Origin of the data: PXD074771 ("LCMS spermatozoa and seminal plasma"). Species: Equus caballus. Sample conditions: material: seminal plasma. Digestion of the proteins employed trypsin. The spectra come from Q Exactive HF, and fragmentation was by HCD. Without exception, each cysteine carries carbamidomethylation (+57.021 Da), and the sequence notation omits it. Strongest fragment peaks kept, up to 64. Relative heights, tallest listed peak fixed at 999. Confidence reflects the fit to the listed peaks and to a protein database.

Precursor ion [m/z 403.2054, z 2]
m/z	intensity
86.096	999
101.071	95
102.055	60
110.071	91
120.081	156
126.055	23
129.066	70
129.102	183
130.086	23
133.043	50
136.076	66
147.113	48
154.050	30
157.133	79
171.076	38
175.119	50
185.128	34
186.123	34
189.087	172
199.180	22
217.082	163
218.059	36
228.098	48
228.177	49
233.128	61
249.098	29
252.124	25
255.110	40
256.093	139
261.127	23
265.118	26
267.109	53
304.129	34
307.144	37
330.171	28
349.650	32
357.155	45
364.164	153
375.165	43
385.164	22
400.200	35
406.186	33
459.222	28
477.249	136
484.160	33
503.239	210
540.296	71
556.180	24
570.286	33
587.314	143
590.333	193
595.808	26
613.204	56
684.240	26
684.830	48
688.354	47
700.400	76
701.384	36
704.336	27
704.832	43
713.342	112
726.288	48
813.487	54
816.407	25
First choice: TDLTEAR, less likely
Matched peaks: 175.119 = y1, 217.082 = b2, 330.171 = b3, 459.222 = y4-NH3, 189.087 = a2, 86.096 = imm. L/I, 102.055 = imm. E